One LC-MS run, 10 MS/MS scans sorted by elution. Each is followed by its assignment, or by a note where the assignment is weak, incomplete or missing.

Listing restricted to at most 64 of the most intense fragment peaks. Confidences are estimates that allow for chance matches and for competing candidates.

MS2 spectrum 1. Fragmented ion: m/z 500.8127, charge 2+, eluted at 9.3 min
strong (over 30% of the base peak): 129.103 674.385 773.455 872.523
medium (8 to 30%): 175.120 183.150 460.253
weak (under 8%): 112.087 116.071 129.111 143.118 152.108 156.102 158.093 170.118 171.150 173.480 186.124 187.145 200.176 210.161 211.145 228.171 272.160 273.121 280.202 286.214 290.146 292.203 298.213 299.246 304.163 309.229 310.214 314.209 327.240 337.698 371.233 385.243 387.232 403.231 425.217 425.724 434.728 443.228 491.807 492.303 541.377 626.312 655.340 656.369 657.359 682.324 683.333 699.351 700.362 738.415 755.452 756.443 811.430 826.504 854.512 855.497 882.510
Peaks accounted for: {"175.120": "y1", "290.146": "y2", "403.231": "y3", "460.253": "y4", "674.385": "y5", "337.698": "y5 2+", "773.455": "y6", "387.232": "y6 2+", "872.523": "y7", "228.171": "b2", "327.240": "b3", "541.377": "b4", "826.504": "b7", "158.093": "y1-NH3", "273.121": "y2-NH3", "443.228": "y4-NH3", "656.369": "y5-H2O", "657.359": "y5-NH3", "755.452": "y6-H2O", "854.512": "y7-H2O", "855.497": "y7-NH3", "210.161": "b2-H2O", "211.145": "b2-NH3", "309.229": "b3-H2O", "310.214": "b3-NH3", "200.176": "a2", "299.246": "a3", "491.807": "p-H2O 2+", "492.303": "p-NH3 2+", "272.160": "internal K(hib)G", "286.214": "internal VK(hib)-CO", "314.209": "internal VK(hib)", "371.233": "internal VK(hib)G", "385.243": "internal K(hib)GL", "112.087": "Imm-R-NH3"}
What it could be:
1) KVVK(hib)GLDR (90%)
Error: +3.2 ppm
Intensity explained: 69%
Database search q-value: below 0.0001
Residues the ladder does not order: none

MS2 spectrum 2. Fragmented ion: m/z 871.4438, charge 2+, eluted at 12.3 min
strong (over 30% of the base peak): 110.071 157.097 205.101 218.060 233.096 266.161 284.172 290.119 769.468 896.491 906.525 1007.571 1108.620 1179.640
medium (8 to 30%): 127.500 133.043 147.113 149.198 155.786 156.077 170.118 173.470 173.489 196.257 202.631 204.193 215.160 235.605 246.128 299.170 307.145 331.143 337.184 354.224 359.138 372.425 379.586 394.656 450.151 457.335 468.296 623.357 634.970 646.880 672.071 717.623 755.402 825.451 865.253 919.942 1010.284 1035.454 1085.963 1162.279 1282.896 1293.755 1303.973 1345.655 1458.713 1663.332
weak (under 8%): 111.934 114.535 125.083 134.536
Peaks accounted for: {"147.113": "y1", "284.172": "y2", "468.296": "y4", "769.468": "y6", "906.525": "y7", "1007.571": "y8", "1108.620": "y9", "1179.640": "y10", "646.880": "y11 2+", "755.402": "y13 2+", "233.096": "b2", "290.119": "b3", "450.151": "b4", "1345.655": "b12", "1458.713": "b13", "266.161": "y2-H2O", "205.101": "a2", "218.060": "internal GC(cam)", "110.071": "Imm-H", "133.043": "Imm-C(cam)"}
What it could be:
1) TMGC(cam)LATTHSK(hib)AIHK (90%)
Error: +4.6 ppm
Intensity explained: 53%
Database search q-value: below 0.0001
Residues the ladder does not order: T1-M2, S10-K11

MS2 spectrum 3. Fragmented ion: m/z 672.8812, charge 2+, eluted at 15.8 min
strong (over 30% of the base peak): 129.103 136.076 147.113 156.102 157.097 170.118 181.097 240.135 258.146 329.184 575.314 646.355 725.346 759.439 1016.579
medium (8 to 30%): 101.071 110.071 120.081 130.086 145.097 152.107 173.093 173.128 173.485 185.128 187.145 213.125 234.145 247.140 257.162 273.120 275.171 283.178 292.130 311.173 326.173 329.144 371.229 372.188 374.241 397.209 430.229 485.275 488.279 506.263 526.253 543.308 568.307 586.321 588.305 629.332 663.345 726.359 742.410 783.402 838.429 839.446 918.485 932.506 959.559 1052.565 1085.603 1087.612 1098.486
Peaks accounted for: {"147.113": "y1", "275.171": "y2", "374.241": "y3", "488.279": "y4", "575.314": "y5", "646.355": "y6", "759.439": "y7", "959.559": "y8", "1016.579": "y9", "1087.612": "y10", "157.097": "b2", "258.146": "b3", "329.184": "b4", "586.321": "b6", "130.086": "y1-NH3", "257.162": "y2-H2O", "629.332": "y6-NH3", "742.410": "y7-NH3", "240.135": "b3-H2O", "311.173": "b4-H2O", "568.307": "b6-H2O", "1052.565": "b11-H2O", "129.103": "a2", "145.097": "internal TA-CO", "173.093": "internal TA", "185.128": "internal IA", "273.120": "internal ASN", "371.229": "internal GK(lac)I", "372.188": "internal ASNV", "430.229": "internal TAGK(lac)", "101.071": "Imm-Q"}
What it could be:
1) GVTAGK(lac)IASNVQK (90%)
Error: +5.2 ppm
Intensity explained: 58%
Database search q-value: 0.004
Residues the ladder does not order: G1-V2

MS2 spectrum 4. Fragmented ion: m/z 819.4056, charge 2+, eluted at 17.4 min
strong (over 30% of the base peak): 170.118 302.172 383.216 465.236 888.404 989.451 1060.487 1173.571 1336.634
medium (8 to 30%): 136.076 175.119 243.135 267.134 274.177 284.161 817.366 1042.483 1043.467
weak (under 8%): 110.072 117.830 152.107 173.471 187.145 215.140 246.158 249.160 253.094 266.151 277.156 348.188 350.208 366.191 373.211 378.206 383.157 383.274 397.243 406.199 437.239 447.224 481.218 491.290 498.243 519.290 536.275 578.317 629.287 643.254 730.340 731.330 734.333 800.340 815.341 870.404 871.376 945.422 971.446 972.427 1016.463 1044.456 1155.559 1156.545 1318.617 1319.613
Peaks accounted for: {"175.119": "y1", "246.158": "y2", "383.216": "y3", "498.243": "y4", "629.287": "y5", "817.366": "y7", "888.404": "y8", "989.451": "y9", "1060.487": "y10", "1173.571": "y11", "1336.634": "y12", "302.172": "b2", "465.236": "b3", "578.317": "b4", "366.191": "y3-NH3", "481.218": "y4-NH3", "800.340": "y7-NH3", "871.376": "y8-NH3", "971.446": "y9-H2O", "972.427": "y9-NH3", "1042.483": "y10-H2O", "1043.467": "y10-NH3", "1155.559": "y11-H2O", "1156.545": "y11-NH3", "1318.617": "y12-H2O", "1319.613": "y12-NH3", "284.161": "b2-H2O", "447.224": "b3-H2O", "274.177": "a2", "437.239": "a3", "249.160": "internal YL-CO", "253.094": "internal DH", "277.156": "internal YL", "350.208": "internal K(hib)Y-CO", "378.206": "internal K(hib)Y", "491.290": "internal K(hib)YL", "110.072": "Imm-H", "136.076": "Imm-Y"}
What it could be:
1) SK(hib)YLATASTMDHAR (90%)
Error: +5.3 ppm
Intensity explained: 78%
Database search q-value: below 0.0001
Residues the ladder does not order: S1-K2, S8-T9

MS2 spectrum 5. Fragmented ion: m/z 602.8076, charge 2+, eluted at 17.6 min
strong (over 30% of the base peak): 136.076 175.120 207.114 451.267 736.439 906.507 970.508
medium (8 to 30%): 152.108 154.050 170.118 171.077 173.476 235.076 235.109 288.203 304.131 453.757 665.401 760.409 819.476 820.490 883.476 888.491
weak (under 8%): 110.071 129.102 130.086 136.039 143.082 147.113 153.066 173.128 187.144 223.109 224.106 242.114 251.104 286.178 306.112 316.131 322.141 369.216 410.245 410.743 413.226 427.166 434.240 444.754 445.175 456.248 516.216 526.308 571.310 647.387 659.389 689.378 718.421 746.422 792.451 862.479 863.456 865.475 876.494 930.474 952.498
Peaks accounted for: {"175.120": "y1", "288.203": "y2", "451.267": "y3", "665.401": "y4", "736.439": "y5", "883.476": "y6", "970.508": "y7", "235.109": "b2", "322.141": "b3", "434.240": "y3-NH3", "647.387": "y4-H2O", "819.476": "y6-CH4SO", "906.507": "y7-CH4SO", "952.498": "y7-H2O", "304.131": "b3-H2O", "207.114": "a2", "223.109": "internal YS-CO", "235.076": "internal SM(ox)", "251.104": "internal YS", "286.178": "internal AK(hib)", "306.112": "internal SM(ox)A", "136.076": "Imm-Y"}
What it could be:
1) AYSM(ox)AK(hib)YLR (90%)
Error: +4.0 ppm
Intensity explained: 72%
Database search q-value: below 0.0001
Residues the ladder does not order: A1-Y2

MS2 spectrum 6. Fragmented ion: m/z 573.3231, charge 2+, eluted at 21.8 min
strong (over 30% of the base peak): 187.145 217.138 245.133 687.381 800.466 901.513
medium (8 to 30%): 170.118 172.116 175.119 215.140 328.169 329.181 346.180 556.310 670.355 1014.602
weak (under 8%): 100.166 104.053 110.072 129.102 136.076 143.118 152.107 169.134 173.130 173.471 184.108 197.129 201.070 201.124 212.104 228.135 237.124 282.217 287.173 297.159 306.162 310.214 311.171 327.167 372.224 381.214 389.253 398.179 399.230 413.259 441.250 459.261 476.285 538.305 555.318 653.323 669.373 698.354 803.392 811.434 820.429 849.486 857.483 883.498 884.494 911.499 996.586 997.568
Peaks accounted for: {"175.119": "y1", "389.253": "y2", "476.285": "y3", "287.173": "y4 2+", "687.381": "y5", "800.466": "y6", "901.513": "y7", "1014.602": "y8", "245.133": "b2", "346.180": "b3", "459.261": "b4", "372.224": "y2-NH3", "556.310": "y4-NH3", "669.373": "y5-H2O", "883.498": "y7-H2O", "884.494": "y7-NH3", "996.586": "y8-H2O", "997.568": "y8-NH3", "328.169": "b3-H2O", "441.250": "b4-H2O", "217.138": "a2", "184.108": "internal NP-CO", "187.145": "internal LT-CO", "197.129": "internal LT-H2O", "212.104": "internal NP", "215.140": "internal LT", "228.135": "internal IN", "311.171": "internal TIN-H2O", "329.181": "internal TIN", "104.053": "Imm-M"}
What it could be:
1) MLTINPSK(hib)R (90%)
Error: +3.7 ppm
Intensity explained: 80%
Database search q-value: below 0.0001
Residues the ladder does not order: none

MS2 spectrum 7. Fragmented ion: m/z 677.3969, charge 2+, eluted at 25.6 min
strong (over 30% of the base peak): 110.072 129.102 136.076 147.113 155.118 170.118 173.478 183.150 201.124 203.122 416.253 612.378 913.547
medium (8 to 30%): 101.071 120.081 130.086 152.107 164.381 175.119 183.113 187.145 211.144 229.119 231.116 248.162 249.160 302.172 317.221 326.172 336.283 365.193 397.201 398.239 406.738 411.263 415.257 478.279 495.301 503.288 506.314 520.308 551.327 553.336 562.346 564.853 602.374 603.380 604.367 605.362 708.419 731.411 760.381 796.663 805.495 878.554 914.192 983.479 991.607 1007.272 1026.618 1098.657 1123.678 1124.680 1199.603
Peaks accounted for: {"147.113": "y1", "248.162": "y2", "416.253": "y4", "612.378": "y6", "913.547": "y8", "1026.618": "y9", "1123.678": "y10", "562.346": "y10 2+", "231.116": "b2", "129.102": "y1-H2O", "130.086": "y1-NH3", "302.172": "y3-NH3", "398.239": "y4-H2O", "553.336": "y10-H2O 2+", "203.122": "a2", "411.263": "internal K(hib)PV", "415.257": "internal LSK(hib)", "1124.680": "y10 M+1"}
What it could be:
1) VMPLSK(hib)PVPATK (90%)
Error: +4.1 ppm
Intensity explained: 38%
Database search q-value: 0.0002
Residues the ladder does not order: V1-M2, S5-K6, P7-V8, P9-A10

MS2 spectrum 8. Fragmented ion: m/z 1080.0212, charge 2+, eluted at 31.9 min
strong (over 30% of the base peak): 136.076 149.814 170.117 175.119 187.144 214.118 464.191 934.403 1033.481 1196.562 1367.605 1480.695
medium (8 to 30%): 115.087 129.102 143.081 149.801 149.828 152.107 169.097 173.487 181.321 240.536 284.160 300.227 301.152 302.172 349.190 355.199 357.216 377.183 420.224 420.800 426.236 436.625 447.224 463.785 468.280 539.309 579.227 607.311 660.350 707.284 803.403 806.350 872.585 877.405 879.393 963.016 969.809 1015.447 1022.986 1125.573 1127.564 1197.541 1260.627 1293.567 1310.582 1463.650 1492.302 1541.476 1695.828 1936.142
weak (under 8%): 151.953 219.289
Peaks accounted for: {"175.119": "y1", "464.191": "y3", "579.227": "y4", "707.284": "y5", "806.350": "y6", "934.403": "y8", "1033.481": "y9", "1310.582": "y11", "1367.605": "y12", "1480.695": "y13", "143.081": "b2", "214.118": "b3", "377.183": "b4", "1125.573": "b10", "1015.447": "y9-H2O", "1293.567": "y11-NH3", "1463.650": "y13-NH3", "115.087": "a2", "349.190": "a4", "284.160": "internal SK(hib)-H2O", "302.172": "internal SK(hib)", "136.076": "Imm-Y"}
What it could be:
1) AAAYSK(hib)LGNYVGAVQDC(cam)ER with an M+1 precursor (90%)
Intensity explained: 51%
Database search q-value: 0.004
Residues the ladder does not order: S5-K6, N9-Y10, G12-A13, C17-E18

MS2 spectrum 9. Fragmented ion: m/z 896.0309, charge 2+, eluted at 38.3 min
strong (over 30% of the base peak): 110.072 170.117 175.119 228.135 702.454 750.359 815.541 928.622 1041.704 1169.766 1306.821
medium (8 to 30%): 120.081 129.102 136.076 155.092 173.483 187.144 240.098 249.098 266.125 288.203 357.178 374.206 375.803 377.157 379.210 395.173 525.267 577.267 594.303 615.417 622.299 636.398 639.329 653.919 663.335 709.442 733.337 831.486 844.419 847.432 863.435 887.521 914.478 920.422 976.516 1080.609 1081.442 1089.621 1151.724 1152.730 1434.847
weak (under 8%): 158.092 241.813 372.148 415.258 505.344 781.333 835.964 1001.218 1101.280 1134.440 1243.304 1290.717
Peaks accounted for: {"175.119": "y1", "288.203": "y2", "615.417": "y4", "702.454": "y5", "815.541": "y6", "928.622": "y7", "1041.704": "y8", "1169.766": "y9", "1306.821": "y10", "653.919": "y10 2+", "228.135": "b2", "357.178": "b3", "622.299": "b5", "750.359": "b6", "863.435": "b7", "976.516": "b8", "1089.621": "b9", "158.092": "y1-NH3", "1152.730": "y9-NH3", "709.442": "y11-NH3 2+", "733.337": "b6-NH3", "594.303": "a5", "887.521": "p-NH3 2+", "266.125": "internal QH", "379.210": "internal HQL", "415.258": "internal LSK(hib)", "110.072": "Imm-H"}
What it could be:
1) LNEQHQLILSK(hib)LLR (90%)
Error: +3.3 ppm
Intensity explained: 67%
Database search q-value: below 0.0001
Residues the ladder does not order: L1-N2, K11-L12

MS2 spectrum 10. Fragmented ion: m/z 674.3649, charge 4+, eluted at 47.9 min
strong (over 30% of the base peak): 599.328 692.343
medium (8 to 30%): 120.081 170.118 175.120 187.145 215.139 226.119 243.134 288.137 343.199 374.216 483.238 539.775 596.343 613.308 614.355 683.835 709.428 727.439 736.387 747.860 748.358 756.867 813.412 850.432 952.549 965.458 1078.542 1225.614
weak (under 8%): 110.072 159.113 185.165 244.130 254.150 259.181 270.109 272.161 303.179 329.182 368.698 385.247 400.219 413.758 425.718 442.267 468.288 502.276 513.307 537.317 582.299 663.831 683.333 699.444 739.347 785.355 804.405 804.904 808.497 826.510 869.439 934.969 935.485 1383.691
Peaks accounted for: {"175.120": "y1", "303.179": "y2", "374.216": "y3", "502.276": "y4", "599.328": "y5", "736.387": "y6", "368.698": "y6 2+", "850.432": "y7", "425.718": "y7 2+", "965.458": "y8", "483.238": "y8 2+", "1078.542": "y9", "539.775": "y9 2+", "1225.614": "y10", "613.308": "y10 2+", "663.831": "y11 2+", "1383.691": "y12", "692.343": "y12 2+", "756.867": "y13 2+", "813.412": "y14 2+", "934.969": "y17 2+", "343.199": "b3", "400.219": "b4", "513.307": "b5", "614.355": "b6", "727.439": "b7", "826.510": "b8", "413.758": "b8 2+", "442.267": "b9 2+", "582.299": "y5-NH3", "683.333": "y12-H2O 2+", "683.835": "y12-NH3 2+", "747.860": "y13-H2O 2+", "748.358": "y13-NH3 2+", "804.405": "y14-H2O 2+", "596.343": "b6-H2O", "709.428": "b7-H2O", "808.497": "b8-H2O", "952.549": "b10-H2O", "699.444": "a7", "187.145": "internal LT-CO", "215.139": "internal LT", "226.119": "internal PQ", "243.134": "internal LE", "244.130": "internal VGS", "272.161": "internal GK(hib)", "329.182": "internal GK(hib)G", "385.247": "internal K(hib)GL", "110.072": "Imm-H", "120.081": "Imm-F", "804.904": "y14-H2O 2+ M+1"}
What it could be:
1) AGK(hib)GLTIVGSVLEGTFLDNHPQAQR (80%)

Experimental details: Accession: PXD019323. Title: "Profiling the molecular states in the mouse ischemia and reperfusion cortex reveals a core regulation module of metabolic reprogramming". The sample was taken from Mus musculus. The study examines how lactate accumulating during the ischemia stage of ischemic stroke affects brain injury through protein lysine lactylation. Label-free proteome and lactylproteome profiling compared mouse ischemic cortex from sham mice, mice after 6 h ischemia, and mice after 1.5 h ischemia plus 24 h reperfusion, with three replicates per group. The proteins had been digested by trypsin. The measurements used Q Exactive Plus as the mass spectrometer and HCD for fragmentation.